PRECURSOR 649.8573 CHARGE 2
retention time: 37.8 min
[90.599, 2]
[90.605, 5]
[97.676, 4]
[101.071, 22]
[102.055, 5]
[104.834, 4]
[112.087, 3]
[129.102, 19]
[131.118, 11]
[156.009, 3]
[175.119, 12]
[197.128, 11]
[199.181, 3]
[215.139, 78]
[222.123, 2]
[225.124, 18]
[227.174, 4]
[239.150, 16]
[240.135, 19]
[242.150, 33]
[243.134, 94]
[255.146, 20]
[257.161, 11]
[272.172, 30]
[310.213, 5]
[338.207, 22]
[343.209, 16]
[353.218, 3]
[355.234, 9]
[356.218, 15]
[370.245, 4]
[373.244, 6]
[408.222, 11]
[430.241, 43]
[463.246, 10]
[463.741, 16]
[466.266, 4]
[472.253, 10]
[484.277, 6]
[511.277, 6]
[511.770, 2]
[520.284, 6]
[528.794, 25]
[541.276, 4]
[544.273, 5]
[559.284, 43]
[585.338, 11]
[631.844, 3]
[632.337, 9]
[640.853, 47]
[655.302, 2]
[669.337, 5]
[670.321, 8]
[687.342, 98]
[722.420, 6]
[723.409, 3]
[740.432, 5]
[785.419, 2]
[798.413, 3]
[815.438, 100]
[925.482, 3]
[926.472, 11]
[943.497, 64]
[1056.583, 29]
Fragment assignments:
ion	m/z
y1 +R	175.119
y2 +P	272.172
y3 +A	343.209
y4 +S	430.241
y5 +E	559.284
y6 +Q	687.342
y7 +K	815.438
y7++	408.222
y8 +Q	943.497
y8++	472.253
y9 +L	1056.583
y9++	528.794
y10++ +L	585.338
b2 +EL	243.134
b3 +L	356.218
b4 +Q	484.277
b6 +KQ	740.432
y2-NH3	255.146
y5-H2O	541.276
y6-H2O	669.337
y6-NH3	670.321
y7-NH3	798.413
y8-H2O	925.482
y8-NH3	926.472
y8-H2O++	463.246
y8-NH3++	463.741
y9-NH3++	520.284
b2-H2O	225.124
b3-H2O	338.207
b4-H2O	466.266
b6-H2O	722.420
b6-NH3	723.409
a1	102.055
a2	215.139
prec-H2O++	640.853
LL-CO internal	199.181
LL internal	227.174
LQ internal	242.150
QK internal	257.161
LLQ internal	355.234
LQK internal	370.245
immonium Q	101.071
immonium R-NH3	112.087
Proposed peptide: ELLQKQESAPR
Match confidence: 0.99
Chemical formula: C55H95N17O19
Calculated mass: 1297.6990 Da
Precursor error: +0.8 ppm
Share of listed intensity explained: 87%
Bond coverage: 10 of 10
Protein match: Trichohyalin (LtaPh_2210000, A0A640KG94)
Residues: 374-384
Organism: Leishmania tarentolae
Residues whose order the peaks leave open: none

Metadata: The study covers Leishmania tarentolae and Trypanosoma cruzi cruzi. The proteins had been digested by trypsin. Spectra were acquired by HCD fragmentation; the instrument was Q Exactive.